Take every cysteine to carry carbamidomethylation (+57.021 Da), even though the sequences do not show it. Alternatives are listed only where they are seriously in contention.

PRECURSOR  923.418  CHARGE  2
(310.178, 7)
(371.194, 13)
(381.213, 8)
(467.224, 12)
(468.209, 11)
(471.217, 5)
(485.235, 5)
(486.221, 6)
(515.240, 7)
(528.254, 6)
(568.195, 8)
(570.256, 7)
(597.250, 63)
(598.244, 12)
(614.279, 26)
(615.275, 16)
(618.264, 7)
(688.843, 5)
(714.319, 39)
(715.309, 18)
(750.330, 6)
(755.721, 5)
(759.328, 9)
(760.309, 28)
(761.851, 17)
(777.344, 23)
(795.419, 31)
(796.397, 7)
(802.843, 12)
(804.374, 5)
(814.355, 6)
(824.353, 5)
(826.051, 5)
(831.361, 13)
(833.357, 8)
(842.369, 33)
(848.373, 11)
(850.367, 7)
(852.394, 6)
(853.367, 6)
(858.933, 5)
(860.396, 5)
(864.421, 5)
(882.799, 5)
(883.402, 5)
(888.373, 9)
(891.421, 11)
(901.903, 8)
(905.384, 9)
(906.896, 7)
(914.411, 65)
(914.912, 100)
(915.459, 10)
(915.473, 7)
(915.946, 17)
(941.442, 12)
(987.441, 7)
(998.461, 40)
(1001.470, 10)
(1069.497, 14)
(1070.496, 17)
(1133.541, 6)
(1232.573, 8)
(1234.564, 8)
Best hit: QLENEYAGIQGDM[Oxidation]AYK, secure, 99%
Modified residues: oxidation on M13
Monoisotopic mass: 1844.8251 Da
Backbone bonds with an ion: 10 of 15
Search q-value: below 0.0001
From protein: Aspartate-semialdehyde dehydrogenase (asd, A0A444W2M9)
Residues whose order the peaks leave open: Q1-L2, I9-D12, Y15-K16
Assigned peaks:
310.178  y2
371.194  b3
381.213  y3
467.224  b4-H2O
468.209  b4-NH3
471.217  y8^2+
485.235  b4
486.221  int(LENE)
528.254  y4
597.250  b5-NH3
614.279  b5
759.328  b6-H2O
760.309  b6-NH3
777.344  b6
802.843  y14^2+
831.361  b7-NH3
848.373  b7
888.373  b8-NH3
891.421  parent-CH4SO^2+
905.384  b8
914.411  parent-H2O^2+
914.912  parent-NH3^2+
941.442  y8
998.461  y9
1001.470  b9-NH3
1069.497  y10
1070.496  y10 13C
1232.573  y11

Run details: The sample under study is from Flavobacterium sp. F52. Recorded for this sample: material: whole cells; medium: minimal A medium with glucose. The protease used was trypsin. Mass spectrometer: Orbitrap Fusion.